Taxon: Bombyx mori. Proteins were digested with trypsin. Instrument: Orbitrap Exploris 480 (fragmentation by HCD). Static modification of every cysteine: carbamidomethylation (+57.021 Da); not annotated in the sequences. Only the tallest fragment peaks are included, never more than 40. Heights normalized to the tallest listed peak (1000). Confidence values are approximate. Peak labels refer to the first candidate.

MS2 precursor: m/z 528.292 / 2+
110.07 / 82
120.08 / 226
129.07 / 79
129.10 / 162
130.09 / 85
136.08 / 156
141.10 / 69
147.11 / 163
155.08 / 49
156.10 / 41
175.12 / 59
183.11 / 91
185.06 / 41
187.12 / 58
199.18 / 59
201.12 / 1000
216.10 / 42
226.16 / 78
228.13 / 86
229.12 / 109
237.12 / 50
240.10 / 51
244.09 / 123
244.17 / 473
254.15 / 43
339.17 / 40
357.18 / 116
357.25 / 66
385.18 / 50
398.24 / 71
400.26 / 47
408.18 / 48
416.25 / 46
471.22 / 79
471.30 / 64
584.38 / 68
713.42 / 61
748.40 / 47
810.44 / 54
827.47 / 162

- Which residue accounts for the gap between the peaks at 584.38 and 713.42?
  For a gap of 129.04, the match is glutamate (E), with residue mass 129.04.

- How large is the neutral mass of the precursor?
  In daltons, 1054.569, from (m/z − 1.00728) × 2.

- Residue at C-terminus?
  Lysine, written K.

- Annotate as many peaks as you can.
  147.11 y1; 244.17 y2; 357.25 y3; 471.30 y4; 584.38 y5; 713.42 y6; 827.47 y7; 229.12 b2; 129.10 y1-18; 130.09 y1-17; 226.16 y2-18; 810.44 y7-17; 201.12 a2; 216.10 int. NE-28; 228.13 int. LN; 244.09 int. NE; 339.17 int. LNE-18; 357.18 int. LNE; 471.22 int. NELN

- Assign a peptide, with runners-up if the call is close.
    DLNELNLPK, secure, 99%

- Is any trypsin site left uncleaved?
  The peptide contains none.

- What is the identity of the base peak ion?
  m/z: 201.12 | Ion: a2 | Description: the first 2 residues (DL), charge 1+, minus CO

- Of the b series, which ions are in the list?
  b2.

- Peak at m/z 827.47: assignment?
  The peak at m/z 827.47 comes from y7, that is, the last 7 residues (NELNLPK), charge 1+.